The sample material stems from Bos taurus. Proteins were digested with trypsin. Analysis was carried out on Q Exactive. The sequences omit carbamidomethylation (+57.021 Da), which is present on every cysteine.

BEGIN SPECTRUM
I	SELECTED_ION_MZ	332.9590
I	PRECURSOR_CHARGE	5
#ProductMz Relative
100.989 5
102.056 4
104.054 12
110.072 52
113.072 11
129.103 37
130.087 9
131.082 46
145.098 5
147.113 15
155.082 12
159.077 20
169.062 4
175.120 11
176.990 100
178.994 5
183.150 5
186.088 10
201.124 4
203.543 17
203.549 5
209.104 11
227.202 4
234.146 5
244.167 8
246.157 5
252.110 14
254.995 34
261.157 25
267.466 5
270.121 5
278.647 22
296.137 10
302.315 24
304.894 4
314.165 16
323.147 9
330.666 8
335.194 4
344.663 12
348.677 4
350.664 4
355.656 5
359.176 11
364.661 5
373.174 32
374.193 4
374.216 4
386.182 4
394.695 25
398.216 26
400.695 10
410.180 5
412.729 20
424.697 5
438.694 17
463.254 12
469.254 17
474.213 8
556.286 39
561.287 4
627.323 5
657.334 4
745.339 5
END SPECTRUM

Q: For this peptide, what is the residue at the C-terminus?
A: Lysine, symbol K.

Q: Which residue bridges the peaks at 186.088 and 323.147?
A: Difference 137.059, in line with histidine (H) (residue mass 137.059).

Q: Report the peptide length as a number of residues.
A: Length: 16 residues.

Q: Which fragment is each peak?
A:
- immonium H, 110.07
- y2++, 131.08
- y5, 556.29
- y1-H2O, 129.10
- b7++, 373.17
- y3, 398.22
- y2, 261.16
- y5++, 278.65
- internal-AS, 159.08
- y4, 469.25
- b8++, 438.69
- y6++, 314.17
- y1, 147.11
- internal-HN, 252.11
- b6++, 344.66
- immonium M, 104.05
- internal-AH, 209.10
- b2, 186.09
- internal-SAH, 296.14
- b3, 323.15
- y1-NH3, 130.09
- b9++, 474.21
- b7-NH3++, 364.66
- b7, 745.34
- y6, 627.32
- internal-SAHN, 410.18
- immonium E, 102.06
- b2-NH3, 169.06
- y7-H2O++, 348.68

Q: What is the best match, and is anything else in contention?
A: GQHEVHGMASASAHNK
How sure: near certain, 99%

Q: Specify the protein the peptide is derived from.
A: Stromal cell-derived factor 2-like protein 1 (SDF2L1, Q3T083), residues 184 to 199.

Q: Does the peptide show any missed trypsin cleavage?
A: There are none.

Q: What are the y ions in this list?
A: y1, y2, y3, y4, y5 and y6.